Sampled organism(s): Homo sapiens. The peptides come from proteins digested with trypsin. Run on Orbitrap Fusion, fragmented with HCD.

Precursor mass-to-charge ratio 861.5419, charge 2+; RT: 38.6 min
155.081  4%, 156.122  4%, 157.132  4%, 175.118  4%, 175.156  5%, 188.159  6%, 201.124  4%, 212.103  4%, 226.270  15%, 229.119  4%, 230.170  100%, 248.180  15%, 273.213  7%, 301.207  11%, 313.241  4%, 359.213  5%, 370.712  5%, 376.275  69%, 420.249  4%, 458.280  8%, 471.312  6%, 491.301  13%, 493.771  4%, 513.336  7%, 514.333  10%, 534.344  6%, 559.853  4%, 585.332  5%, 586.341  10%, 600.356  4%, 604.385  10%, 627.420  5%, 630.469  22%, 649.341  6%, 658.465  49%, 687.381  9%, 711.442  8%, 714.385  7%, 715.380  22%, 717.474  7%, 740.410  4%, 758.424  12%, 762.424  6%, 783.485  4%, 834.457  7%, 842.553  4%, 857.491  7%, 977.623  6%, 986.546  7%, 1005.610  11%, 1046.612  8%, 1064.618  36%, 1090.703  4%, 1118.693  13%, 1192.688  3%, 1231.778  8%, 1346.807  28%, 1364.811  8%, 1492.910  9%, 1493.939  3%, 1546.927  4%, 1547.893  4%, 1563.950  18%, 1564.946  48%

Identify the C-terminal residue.
Lysine [K].

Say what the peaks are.
intact tag at 230.170 | y1 at 376.275 | b2 at 658.465 | y7 at 1064.618 | b8 at 1346.807 | a2 at 630.469 | b6 at 1118.693 | y2 at 491.301 | b1 at 301.207 | b5 at 1005.610 | y3 at 604.385 | y8 2+ at 711.442 | b7 at 1231.778 | y7-H2O at 1046.612 | a1 at 273.213 | y4 at 717.474 | a5 at 977.623 | b4 at 842.553 | int ID at 229.119 | a6 at 1090.703 | b6 2+ at 559.853 | int ID-CO at 201.124

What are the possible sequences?
[+229.1629]-AK[+229.1629]PSYLIDK[+229.1629]
Confidence in the match: 99%
Alternatives: -

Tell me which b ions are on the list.
b1, b2, b4, b5, b6, b7 and b8.